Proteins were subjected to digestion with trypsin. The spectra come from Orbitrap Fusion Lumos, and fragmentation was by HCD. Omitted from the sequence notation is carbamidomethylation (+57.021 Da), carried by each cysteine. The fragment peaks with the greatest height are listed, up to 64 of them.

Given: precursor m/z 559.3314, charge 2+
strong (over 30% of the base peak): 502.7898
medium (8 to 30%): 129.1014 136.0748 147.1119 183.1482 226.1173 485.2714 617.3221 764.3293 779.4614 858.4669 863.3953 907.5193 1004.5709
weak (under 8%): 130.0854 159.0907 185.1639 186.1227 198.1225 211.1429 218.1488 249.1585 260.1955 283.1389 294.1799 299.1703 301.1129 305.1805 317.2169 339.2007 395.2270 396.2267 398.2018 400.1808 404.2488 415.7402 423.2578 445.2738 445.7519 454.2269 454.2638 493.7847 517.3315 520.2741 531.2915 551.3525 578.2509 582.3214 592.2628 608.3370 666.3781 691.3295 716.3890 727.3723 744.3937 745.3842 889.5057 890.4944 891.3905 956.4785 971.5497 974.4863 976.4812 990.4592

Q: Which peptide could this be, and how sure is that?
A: IPQIDKYLK
Certainty: high, 99%

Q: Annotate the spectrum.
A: y1-H2O+ (129.1014) | y1-NH3+ (130.0854) | immonium Y (136.0748) | y1+ (147.1119) | a2+ (183.1482) | internal PQ-CO (198.1225) | b2+ (211.1429) | internal PQ (226.1173) | y2+ (260.1955) | b3+ (339.2007) | y3+ (423.2578) | y7-NH3++ (445.7519) | internal PQID (454.2269) | y7++ (454.2638) | internal QIDK (485.2714) | y8-H2O++ (493.7847) | y8++ (502.7898) | internal IDKY (520.2741) | y4+ (551.3525) | internal PQIDK (582.3214) | y5+ (666.3781) | internal PQIDKY (745.3842) | y6+ (779.4614) | b7+ (858.4669) | y7-H2O+ (889.5057) | y7-NH3+ (890.4944) | y7+ (907.5193) | b8+ (971.5497) | y8+ (1004.5709)

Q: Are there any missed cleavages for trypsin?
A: Yes: after K6 (1 in all).

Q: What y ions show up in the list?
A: y1, y2, y3, y4, y5, y6, y7 and y8.

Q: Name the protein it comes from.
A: Glutathione S-transferase class-mu 26 kDa isozyme (P08515, Schistosoma japonicum), residues 186 to 194.

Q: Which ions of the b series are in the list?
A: b2, b3, b7 and b8.